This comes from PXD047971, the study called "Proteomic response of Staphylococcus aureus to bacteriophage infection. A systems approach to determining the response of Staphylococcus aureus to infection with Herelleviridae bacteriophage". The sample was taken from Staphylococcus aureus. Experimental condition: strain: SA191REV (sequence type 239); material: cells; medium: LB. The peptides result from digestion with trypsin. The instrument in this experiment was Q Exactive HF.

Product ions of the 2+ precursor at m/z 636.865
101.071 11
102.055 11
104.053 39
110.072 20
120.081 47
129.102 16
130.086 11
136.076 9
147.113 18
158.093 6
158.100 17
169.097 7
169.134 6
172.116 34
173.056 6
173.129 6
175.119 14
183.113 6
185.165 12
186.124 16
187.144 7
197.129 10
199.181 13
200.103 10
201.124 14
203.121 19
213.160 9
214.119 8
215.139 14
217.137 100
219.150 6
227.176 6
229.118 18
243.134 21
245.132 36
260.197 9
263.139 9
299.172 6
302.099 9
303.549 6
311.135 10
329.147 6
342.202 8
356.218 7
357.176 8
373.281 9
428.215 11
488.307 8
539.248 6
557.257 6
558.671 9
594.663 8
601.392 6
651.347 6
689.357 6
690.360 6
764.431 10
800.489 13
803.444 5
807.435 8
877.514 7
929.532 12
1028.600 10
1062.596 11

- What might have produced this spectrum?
  MLVEAQLDLLK - 0.99

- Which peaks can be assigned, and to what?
  217.137  a(2)
104.053  immonium M
245.132  b(2)
147.113  y(1)
129.102  y(1)-H2O
800.489  y(7)
929.532  y(8)
130.086  y(1)-NH3
102.055  immonium E
428.215  internal-VEAQ
101.071  immonium Q
1028.600  y(9)
311.135  internal-EAQ-H2O
260.197  y(2)
373.281  y(3)
488.307  y(4)
357.176  internal-QLD
342.202  internal-LVE
329.147  internal-EAQ
601.392  y(5)